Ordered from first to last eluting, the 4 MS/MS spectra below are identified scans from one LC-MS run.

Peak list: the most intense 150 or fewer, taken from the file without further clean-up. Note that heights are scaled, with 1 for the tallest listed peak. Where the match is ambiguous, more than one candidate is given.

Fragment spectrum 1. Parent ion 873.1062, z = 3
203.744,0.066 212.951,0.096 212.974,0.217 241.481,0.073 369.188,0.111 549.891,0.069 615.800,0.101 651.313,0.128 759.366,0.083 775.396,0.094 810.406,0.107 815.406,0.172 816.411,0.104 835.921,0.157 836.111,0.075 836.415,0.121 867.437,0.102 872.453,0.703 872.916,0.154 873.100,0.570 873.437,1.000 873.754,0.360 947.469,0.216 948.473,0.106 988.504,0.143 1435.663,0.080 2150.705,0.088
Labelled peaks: 873.437 [parent³⁺ isotope] | 873.100 [parent³⁺] | 947.469 [b8] | 815.406 [b15²⁺] | 835.921 [y17²⁺] | 988.504 [y10] | 651.313 [b12²⁺] | 836.415 [y17²⁺ isotope] | 369.188 [b3] | 810.406 [b7] | 948.473 [b8 isotope] | 867.437 [parent-NH3³⁺] | 615.800 [b11²⁺] | 775.396 [y8]
Candidate: RPDVVENHPDAASQLNVDASGNLAK
Probability correct: 90%

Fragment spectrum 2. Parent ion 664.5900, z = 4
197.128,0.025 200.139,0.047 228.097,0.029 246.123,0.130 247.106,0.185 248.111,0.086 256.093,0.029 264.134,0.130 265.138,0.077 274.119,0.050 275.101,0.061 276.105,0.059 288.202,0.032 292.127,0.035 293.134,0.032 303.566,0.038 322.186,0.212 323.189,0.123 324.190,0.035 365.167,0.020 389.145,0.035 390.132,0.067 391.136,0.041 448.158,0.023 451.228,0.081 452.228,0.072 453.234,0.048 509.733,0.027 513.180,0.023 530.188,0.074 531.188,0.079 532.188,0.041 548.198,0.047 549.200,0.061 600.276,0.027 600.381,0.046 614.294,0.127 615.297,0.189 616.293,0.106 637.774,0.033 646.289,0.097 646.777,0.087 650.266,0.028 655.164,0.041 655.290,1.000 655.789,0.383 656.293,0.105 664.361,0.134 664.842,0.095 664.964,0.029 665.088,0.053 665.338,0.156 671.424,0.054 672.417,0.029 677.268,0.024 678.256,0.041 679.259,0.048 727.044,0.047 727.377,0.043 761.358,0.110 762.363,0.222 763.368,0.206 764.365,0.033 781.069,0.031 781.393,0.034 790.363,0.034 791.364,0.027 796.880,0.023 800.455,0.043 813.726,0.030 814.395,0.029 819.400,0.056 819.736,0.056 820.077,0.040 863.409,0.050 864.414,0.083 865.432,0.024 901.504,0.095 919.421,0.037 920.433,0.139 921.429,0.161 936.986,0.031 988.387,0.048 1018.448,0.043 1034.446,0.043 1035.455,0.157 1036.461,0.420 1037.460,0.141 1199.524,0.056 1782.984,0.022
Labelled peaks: 901.504 [y8] | 819.736 [y21³⁺ isotope] | 819.400 [y21³⁺] | 671.424 [y6] | 200.139 [b2] | 600.381 [y5] | 800.455 [y7] | 820.077 [y21³⁺ 2nd isotope] | 919.421 [b16-H2O²⁺] | 288.202 [y2] | 936.986 [y16²⁺] | 781.069 [y20³⁺]
Candidate: AKDYPAHTEEDKQIQTEAAQLLR
Probability correct: 90%

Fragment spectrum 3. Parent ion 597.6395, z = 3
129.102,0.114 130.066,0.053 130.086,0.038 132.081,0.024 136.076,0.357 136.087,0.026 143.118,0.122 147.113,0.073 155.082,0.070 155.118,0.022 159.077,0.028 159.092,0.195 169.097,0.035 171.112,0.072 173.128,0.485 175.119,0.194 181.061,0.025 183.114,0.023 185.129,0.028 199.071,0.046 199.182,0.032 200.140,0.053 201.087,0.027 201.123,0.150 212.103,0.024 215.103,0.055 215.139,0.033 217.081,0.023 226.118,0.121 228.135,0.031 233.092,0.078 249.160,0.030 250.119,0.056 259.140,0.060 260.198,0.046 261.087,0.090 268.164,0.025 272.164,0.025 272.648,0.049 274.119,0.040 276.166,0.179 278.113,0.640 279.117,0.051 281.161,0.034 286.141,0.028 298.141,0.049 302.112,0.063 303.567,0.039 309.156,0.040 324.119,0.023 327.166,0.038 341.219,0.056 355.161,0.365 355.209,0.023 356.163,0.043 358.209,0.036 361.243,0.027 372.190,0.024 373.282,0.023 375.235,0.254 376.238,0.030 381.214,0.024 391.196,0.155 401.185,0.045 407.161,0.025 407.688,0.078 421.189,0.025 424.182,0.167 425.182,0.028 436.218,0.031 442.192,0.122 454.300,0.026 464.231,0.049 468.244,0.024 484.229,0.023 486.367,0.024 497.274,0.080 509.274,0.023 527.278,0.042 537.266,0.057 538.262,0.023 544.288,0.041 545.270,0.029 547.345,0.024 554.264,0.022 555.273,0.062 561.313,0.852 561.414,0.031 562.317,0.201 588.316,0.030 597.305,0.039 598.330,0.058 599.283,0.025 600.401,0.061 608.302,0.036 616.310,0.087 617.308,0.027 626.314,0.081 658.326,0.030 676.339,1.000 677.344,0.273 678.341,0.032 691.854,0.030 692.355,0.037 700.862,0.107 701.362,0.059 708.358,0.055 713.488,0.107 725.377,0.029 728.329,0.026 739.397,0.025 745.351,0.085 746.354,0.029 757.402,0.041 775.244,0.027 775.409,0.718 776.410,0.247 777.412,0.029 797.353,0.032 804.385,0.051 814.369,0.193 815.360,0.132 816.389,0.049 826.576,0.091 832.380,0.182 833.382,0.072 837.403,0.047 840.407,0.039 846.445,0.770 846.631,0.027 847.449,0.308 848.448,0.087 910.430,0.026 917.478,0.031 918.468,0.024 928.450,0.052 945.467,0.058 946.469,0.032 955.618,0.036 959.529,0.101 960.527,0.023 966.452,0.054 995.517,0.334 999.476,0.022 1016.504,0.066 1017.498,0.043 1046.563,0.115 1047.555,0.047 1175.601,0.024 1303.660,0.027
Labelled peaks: 676.339 [y5] | 561.313 [y4] | 846.445 [y7] | 775.409 [y6] | 278.113 [b2] | 173.128 [internal SL-CO] | 355.161 [internal PGAE] | 136.076 [immonium Y] | 847.449 [y7 isotope] | 677.344 [y5 isotope] | 375.235 [y3] | 776.410 [y6 isotope] | 562.317 [y4 isotope] | 159.092 [immonium W] | 175.119 [y1] | 814.369 [b8-H2O] | 832.380 [b8] | 276.166 [y2] | 391.196 [b3] | 201.123 [internal SL] | 815.360 [b8-NH3] | 143.118 [internal AV-CO] | 442.192 [internal PGAES] | 226.118 [internal PGA] | 1046.563 [y9] | 700.862 [y13²⁺] | 959.529 [y8] | 261.087 [b2-NH3] | 616.310 [b6] | 848.448 [y7 2nd isotope] | 745.351 [b7] | 833.382 [b8 isotope] | 171.112 [internal AV] | 155.082 [internal PG] | 1016.504 [b10] | 302.112 [internal DW] | 555.273 [internal PGAESL] | 259.140 [y2-NH3] | 701.362 [y13²⁺ isotope] | 945.467 [b9] | 250.119 [a2] | 215.103 [internal VD] | 200.140 [internal NL-CO] | 804.385 [a8] | 279.117 [b2 isotope] | 272.648 [y4-NH3²⁺] | 199.071 [internal ES-H2O] | 401.185 [internal VDW] | 356.163 [internal PGAE isotope] | 757.402 [y14²⁺] | 544.288 [y4-NH3] | 274.119 [internal DW-CO] | 692.355 [y13-NH3²⁺] | 358.209 [y3-NH3] | 281.161 [y4²⁺] | 946.469 [b9 isotope] | 678.341 [y5 2nd isotope] | 917.478 [a9] | 228.135 [internal NL] | 376.238 [y3 isotope] | 658.326 [y5-H2O] | 691.854 [y13-H2O²⁺] | 588.316 [a6] | 545.270 [b5] | 777.412 [y6 2nd isotope] | 746.354 [b7 isotope] | 286.141 [internal AVD] | 185.129 [internal LA] | 201.087 [internal AE] | 1303.660 [y12] | 617.308 [b6 isotope] | 728.329 [b7-NH3] | 268.164 [internal LPG] | 599.283 [b6-NH3] | 1175.601 [y10] | 217.081 [internal ES] | 183.114 [internal SL-H2O] | 960.527 [y8 isotope] | 999.476 [b10-NH3]
Candidate: YNLPGAESLAVDWVTR
Probability correct: 99%

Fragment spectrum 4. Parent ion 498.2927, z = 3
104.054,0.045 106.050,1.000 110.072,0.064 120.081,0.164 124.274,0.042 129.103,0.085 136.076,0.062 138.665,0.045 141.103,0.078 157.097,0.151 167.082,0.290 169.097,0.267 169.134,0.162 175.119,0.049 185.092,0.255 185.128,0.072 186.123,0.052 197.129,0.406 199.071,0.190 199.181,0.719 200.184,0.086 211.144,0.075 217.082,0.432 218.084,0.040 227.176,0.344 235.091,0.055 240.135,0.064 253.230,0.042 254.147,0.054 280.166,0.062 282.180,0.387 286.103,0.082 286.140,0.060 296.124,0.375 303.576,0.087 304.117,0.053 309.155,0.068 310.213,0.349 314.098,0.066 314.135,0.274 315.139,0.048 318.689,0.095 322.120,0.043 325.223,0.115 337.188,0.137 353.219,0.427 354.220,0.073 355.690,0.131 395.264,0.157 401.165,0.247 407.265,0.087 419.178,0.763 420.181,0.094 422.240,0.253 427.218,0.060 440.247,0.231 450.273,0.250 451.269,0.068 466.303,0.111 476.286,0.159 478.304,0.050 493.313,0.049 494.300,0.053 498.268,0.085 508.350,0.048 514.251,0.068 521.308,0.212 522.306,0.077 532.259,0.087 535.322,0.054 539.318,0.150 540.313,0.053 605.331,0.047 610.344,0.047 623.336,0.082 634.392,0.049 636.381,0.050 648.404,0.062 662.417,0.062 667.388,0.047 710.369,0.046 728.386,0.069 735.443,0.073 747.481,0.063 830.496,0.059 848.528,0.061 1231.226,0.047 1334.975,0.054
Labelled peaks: 106.050 [y1] | 419.178 [y4] | 199.181 [a2] | 217.082 [y2-H2O] | 353.219 [internal PALA] | 282.180 [internal LPA] | 296.124 [internal PSE-H2O] | 310.213 [internal PVL] | 227.176 [b2] | 314.135 [internal PSE] | 401.165 [y4-H2O] | 440.247 [internal PALAS] | 395.264 [b4] | 539.318 [internal PALASV] | 420.181 [y4 isotope] | 532.259 [y5] | 407.265 [internal PVLP] | 200.184 [a2 isotope] | 623.336 [internal PVLPSE] | 354.220 [internal PALA isotope] | 728.386 [y7] | 514.251 [y5-H2O] | 747.481 [b8-H2O] | 648.404 [b7-H2O] | 427.218 [internal LPSE] | 235.091 [y2] | 304.117 [y3-H2O] | 494.300 [internal PVLPS] | 315.139 [internal PSE isotope] | 508.350 [b5] | 710.369 [y7-H2O] | 322.120 [y3] | 218.084 [y2-H2O isotope]
Candidate: LLPALASVPVLPSES
Probability correct: 99%

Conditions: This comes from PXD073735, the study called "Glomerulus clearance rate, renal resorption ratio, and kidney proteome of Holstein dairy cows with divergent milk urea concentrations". Species of origin: Bos taurus. The study asks why Holstein dairy cows with high milk urea concentrations have lower renal clearance of urea, uric acid and creatinine. It compares renal clearance and the kidney cortex and medulla proteome of 9 high-milk-urea cows with 9 low-milk-urea cows kept on the same diet. The sample: strain: German Holstein; material: kidney cortex and medulla; medium: total mixed ration, 15% crude protein. enzyme=trypsin. Note that the instrument was Q Exactive HF.